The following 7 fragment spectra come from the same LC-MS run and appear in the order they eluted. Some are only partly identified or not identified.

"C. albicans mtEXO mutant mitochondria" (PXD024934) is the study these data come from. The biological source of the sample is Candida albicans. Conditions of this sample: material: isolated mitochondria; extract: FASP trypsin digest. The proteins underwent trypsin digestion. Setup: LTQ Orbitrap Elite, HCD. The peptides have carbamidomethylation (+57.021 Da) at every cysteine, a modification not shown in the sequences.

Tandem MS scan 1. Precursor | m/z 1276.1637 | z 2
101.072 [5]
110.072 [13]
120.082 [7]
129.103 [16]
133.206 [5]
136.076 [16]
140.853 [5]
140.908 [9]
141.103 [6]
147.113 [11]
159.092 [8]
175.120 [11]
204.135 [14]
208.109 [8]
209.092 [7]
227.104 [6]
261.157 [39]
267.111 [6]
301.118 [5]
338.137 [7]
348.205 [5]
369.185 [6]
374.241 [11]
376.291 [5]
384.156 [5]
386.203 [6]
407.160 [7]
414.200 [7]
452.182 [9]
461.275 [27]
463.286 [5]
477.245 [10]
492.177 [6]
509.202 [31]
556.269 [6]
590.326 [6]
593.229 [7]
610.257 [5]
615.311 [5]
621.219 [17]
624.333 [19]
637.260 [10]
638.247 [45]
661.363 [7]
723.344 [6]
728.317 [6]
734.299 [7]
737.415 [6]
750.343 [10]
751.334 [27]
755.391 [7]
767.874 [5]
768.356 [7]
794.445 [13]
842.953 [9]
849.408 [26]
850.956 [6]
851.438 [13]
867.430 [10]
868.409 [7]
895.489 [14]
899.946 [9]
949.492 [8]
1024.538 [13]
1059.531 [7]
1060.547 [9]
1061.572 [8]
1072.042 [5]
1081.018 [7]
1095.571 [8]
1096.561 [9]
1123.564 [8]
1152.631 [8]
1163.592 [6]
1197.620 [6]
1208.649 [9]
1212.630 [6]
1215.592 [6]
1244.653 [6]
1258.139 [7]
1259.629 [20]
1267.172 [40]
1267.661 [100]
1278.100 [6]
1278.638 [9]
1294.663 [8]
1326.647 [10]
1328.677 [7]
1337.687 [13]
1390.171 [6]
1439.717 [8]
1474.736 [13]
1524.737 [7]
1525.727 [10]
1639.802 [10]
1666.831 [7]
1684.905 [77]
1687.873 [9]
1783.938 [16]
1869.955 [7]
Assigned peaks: 1267.661 (parent-NH3++); 1684.905 (y16); 638.247 (b6-NH3); 1267.172 (parent-H2O++); 261.157 (y3); 509.202 (b5-NH3); 461.275 (y5); 751.334 (b7-NH3); 849.408 (b8-H2O); 624.333 (y6); 136.076 (Y immonium); 1783.938 (y17); 129.103 (y1-H2O); 204.135 (y2); 895.489 (y9); 1337.687 (y13); 794.445 (y8); 110.072 (H immonium); 1474.736 (y14); 1024.538 (y10); 147.113 (y1); 374.241 (y4); 867.430 (b8); 477.245 (internal PLHE); 750.343 (b7-H2O); 637.260 (b6-H2O); 1639.802 (b15-NH3); 1326.647 (b12-NH3); 842.953 (y16++); 452.182 (b4-NH3); 1060.547 (b10-NH3); 1208.649 (y12); 1095.571 (y11); 1439.717 (b13-NH3); 208.109 (b2-H2O); 755.391 (b14-H2O++); 414.200 (internal NGD[+14.0157]L); 1081.018 (b20-NH3++); 338.137 (b3-NH3); 209.092 (b2-NH3); 1059.531 (b10-H2O); 768.356 (b7); 737.415 (y7); 1163.592 (y22++); 227.104 (internal PE); 267.111 (internal HE); 101.072 (a1); 348.205 (internal PLH)
Call: QPENGD[+14.0157]LVPLHELAETGLYSIGGK 0.90

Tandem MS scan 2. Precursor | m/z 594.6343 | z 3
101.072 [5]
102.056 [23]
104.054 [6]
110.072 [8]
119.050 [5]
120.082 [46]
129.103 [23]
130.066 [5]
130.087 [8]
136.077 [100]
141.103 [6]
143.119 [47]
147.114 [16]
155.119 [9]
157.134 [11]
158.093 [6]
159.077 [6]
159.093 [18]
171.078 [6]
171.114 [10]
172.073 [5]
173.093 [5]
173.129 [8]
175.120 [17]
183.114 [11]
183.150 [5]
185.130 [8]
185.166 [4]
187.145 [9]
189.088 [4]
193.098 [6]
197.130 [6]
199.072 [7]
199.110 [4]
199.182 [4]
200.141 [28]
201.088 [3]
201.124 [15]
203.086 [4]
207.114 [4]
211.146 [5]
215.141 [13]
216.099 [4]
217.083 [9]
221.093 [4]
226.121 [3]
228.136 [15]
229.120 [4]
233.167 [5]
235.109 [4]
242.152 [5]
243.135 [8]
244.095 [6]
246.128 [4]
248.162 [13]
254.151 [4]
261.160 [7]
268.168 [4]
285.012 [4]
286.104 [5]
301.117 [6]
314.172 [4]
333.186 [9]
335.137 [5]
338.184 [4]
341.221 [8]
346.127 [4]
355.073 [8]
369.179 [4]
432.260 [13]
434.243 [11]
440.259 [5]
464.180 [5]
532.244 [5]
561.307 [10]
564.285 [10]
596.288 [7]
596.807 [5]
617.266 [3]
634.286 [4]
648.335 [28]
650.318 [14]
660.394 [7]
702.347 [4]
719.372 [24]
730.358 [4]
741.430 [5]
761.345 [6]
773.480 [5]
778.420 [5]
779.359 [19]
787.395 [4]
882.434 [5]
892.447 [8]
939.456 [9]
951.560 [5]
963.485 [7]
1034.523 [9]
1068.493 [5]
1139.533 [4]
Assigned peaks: 136.077 (Y immonium); 143.119 (a2); 129.103 (y1-H2O); 102.056 (E immonium); 779.359 (y6); 159.093 (W immonium); 147.114 (y1); 650.318 (y5); 248.162 (y2); 434.243 (y3); 171.114 (b2); 1034.523 (y9); 130.087 (y1-NH3); 892.447 (y7); 963.485 (y8); 761.345 (y6-H2O); 301.117 (internal GNE); 464.180 (internal YGNE); 335.137 (internal YGN); 634.286 (b6); 346.127 (internal ESE); 314.172 (internal ELA); 617.266 (b6-NH3)
Call: GIYGNELAAIESEWTK isolated at M+1 0.99

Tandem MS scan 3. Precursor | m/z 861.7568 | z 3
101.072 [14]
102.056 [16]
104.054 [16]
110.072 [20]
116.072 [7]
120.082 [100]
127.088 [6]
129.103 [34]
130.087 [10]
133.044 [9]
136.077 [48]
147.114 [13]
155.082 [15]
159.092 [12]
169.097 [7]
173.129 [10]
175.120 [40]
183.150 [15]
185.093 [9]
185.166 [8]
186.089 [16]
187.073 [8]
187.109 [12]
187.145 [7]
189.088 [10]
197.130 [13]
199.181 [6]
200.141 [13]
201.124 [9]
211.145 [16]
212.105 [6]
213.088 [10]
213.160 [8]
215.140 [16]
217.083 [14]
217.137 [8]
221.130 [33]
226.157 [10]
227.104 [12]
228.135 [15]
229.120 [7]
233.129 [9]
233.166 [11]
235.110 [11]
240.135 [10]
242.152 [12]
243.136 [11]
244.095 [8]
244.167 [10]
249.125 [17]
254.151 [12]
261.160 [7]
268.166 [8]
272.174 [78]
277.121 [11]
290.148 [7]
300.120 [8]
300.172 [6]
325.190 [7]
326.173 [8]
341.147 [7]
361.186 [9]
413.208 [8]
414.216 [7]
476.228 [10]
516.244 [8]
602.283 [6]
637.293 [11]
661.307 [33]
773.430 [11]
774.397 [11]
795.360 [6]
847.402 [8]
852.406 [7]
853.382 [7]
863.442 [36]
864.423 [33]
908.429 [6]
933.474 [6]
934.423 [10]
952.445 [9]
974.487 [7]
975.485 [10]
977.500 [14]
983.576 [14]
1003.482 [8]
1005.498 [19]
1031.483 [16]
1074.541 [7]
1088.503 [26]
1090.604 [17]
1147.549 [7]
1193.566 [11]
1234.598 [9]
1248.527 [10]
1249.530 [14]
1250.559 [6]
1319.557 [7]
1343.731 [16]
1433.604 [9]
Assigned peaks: 120.082 (F immonium); 272.174 (y2); 136.077 (Y immonium); 175.120 (y1); 129.103 (a2); 1005.498 (y9); 102.056 (E immonium); 104.054 (M immonium); 975.485 (b10); 326.173 (internal PEV); 413.208 (internal SPEV); 268.166 (internal PLG); 300.120 (internal SDP); 847.402 (y15++); 795.360 (y7); 602.283 (internal PEVFE); 908.429 (y8)
Call: GVVGSDPYLSPEVFEPLGMGYDPR isolated at M+2 0.55; alternatively something unlisted 0.45

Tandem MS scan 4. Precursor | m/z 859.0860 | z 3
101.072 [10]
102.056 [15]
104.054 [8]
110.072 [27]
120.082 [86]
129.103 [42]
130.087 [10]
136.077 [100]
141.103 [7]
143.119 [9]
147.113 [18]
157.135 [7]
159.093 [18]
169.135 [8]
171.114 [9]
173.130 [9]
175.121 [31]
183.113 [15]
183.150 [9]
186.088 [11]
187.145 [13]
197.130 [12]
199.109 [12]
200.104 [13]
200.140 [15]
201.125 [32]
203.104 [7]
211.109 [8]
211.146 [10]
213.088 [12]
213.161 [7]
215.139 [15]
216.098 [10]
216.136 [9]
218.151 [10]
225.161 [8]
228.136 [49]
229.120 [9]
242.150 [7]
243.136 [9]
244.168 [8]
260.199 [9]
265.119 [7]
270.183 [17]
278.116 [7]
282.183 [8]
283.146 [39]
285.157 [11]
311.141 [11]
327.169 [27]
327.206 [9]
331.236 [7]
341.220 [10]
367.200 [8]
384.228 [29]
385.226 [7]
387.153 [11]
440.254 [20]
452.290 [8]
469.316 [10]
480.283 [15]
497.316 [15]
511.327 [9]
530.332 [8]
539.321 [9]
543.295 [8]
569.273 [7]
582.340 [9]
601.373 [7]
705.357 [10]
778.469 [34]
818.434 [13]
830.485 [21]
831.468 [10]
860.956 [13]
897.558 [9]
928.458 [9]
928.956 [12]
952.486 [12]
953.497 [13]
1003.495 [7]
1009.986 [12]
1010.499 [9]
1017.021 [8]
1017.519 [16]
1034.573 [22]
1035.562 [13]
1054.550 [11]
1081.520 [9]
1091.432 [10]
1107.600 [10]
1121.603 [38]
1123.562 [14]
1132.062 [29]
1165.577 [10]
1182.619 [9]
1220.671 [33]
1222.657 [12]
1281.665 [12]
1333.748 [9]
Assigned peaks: 136.077 (Y immonium); 120.082 (F immonium); 201.125 (a2); 175.121 (y1); 102.056 (a1); 818.434 (y7); 928.956 (y16++ iso1); 1009.986 (y17++); 705.357 (y6); 101.072 (Q immonium); 928.458 (y16++); 229.120 (b2); 211.109 (b2-H2O)
Call: EVAQEYPDVSLDFELLDNTSLR plus a sodium ion in place of a proton (+21.982 Da), site not determined 0.35; alternatively something unlisted 0.65

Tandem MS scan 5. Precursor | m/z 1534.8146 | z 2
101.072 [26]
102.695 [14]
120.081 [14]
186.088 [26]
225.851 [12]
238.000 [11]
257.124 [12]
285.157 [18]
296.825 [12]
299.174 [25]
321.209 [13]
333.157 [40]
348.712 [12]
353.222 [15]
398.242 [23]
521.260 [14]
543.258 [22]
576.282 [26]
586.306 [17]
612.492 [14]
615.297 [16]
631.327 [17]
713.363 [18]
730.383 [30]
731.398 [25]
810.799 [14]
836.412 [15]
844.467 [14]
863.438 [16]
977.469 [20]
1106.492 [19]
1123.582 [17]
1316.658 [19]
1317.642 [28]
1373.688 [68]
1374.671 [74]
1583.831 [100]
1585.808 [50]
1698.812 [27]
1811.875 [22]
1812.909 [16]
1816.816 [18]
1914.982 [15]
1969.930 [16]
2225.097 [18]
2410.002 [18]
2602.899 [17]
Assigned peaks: 1583.831 (y14); 1373.688 (y12); 333.157 (b3); 730.383 (b7); 1698.812 (y15); 576.282 (y4); 101.072 (Q immonium); 299.174 (internal GQL); 398.242 (internal LNAV); 543.258 (b5-NH3); 977.469 (y8); 1106.492 (y9); 1316.658 (y11); 713.363 (b7-NH3); 285.157 (internal NAV); 631.327 (b6); 863.438 (y7); 120.081 (F immonium); 257.124 (internal ANA)
Call: FGQLNAVIANAGVLDPIGPIENTSVDQWK isolated at M+2 0.85; alternatively FGQLNAVIAN[+0.9840]AGVLDPIGPIENTSVDQWK isolated at M+1 0.05
Either deamidation, or the instrument picked a heavier isotope.

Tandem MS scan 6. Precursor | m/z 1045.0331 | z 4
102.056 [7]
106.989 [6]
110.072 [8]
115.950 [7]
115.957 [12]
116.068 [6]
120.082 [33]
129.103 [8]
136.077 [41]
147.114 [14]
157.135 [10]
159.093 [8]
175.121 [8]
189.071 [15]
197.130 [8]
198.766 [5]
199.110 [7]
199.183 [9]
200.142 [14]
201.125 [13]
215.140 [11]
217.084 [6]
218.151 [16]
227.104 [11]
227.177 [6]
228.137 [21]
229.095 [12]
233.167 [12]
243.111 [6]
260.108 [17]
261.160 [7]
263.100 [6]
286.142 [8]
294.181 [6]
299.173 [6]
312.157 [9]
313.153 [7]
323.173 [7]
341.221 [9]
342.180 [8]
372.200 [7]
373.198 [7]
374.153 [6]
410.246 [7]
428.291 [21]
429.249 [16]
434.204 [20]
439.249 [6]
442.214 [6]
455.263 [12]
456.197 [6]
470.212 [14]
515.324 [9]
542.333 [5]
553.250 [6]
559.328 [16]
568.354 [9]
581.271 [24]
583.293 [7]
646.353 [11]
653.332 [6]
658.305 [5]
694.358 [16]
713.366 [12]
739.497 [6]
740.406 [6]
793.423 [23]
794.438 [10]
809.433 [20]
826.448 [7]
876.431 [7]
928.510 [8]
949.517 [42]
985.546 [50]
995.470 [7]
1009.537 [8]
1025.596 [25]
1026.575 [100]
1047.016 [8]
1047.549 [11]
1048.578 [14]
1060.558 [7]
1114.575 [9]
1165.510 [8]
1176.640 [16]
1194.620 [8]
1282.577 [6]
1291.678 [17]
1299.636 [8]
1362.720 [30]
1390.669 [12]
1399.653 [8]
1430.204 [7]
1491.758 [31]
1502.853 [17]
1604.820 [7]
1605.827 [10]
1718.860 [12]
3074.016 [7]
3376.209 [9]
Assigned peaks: 985.546 (y9); 136.077 (Y immonium); 120.082 (F immonium); 428.291 (y4); 218.151 (y2); 147.114 (y1); 200.142 (y2-H2O); 201.125 (y2-NH3); 455.263 (b4); 646.353 (y6); 199.183 (a2); 568.354 (b5); 515.324 (y5); 341.221 (b3); 342.180 (internal LNN); 110.072 (H immonium); 129.103 (y1-H2O); 313.153 (internal PNT); 102.056 (E immonium); 1060.558 (b9); 227.177 (b2)
Call: LLNNLSEIYLESICSEHPNTPVFIYNQPEIMSPLAK isolated at M+3 0.40; alternatively LLNNLSEIYLESICSEHPNTPVFIYNQ[+0.9840]PEIMSPLAK isolated at M+2 0.20; alternatively LLNNLSEIYLESICSEHPNTPVFIYN[+0.9840]QPEIMSPLAK isolated at M+2 0.15; alternatively LLNNLSEIYLESICSEHPN[+0.9840]TPVFIYNQPEIMSPLAK isolated at M+2 0.15
Either deamidation, or the instrument picked a heavier isotope.

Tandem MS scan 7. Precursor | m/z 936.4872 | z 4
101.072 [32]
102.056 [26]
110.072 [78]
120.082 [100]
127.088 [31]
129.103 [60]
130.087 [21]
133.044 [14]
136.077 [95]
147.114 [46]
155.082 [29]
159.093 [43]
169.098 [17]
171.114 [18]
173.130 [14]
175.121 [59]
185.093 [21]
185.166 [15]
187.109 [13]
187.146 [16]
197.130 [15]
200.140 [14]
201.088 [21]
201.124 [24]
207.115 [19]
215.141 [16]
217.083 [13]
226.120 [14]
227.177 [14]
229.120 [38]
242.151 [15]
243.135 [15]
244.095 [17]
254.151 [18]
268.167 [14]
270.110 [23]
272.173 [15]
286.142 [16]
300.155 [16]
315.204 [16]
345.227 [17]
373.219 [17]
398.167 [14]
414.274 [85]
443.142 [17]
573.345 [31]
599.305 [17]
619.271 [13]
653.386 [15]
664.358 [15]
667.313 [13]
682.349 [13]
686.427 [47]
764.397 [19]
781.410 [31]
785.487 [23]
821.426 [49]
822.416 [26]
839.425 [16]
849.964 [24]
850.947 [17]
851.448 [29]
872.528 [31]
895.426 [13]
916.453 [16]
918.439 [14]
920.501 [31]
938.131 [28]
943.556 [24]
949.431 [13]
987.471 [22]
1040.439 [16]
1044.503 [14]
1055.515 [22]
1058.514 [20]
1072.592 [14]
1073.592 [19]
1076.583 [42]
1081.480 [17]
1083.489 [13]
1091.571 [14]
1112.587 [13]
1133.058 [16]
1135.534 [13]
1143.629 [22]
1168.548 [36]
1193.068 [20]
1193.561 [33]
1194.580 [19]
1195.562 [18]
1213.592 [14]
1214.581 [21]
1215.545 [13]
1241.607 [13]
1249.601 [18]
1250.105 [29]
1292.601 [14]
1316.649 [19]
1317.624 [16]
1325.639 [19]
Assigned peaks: 120.082 (F immonium); 175.121 (y1); 686.427 (y6); 1193.561 (b22++ iso1); 573.345 (y5); 872.528 (y8); 1250.105 (b23++ iso1); 102.056 (E immonium); 943.556 (y9); 785.487 (y7); 1055.515 (b9-NH3); 1143.629 (y11); 1193.068 (b22++); 1073.592 (y10 iso1); 1325.639 (b25-H2O++); 1249.601 (b23++); 345.227 (y3); 664.358 (b12++); 1072.592 (y10)
Call: DRKPEAFEVLAALNDTTPDDDAIVAEASVIIDAVR isolated at M+3 0.65; alternatively DRKPEAFEVLAALN[+0.9840]DTTPDDDAIVAEASVIIDAVR isolated at M+2 0.25
Either deamidation, or the instrument picked a heavier isotope.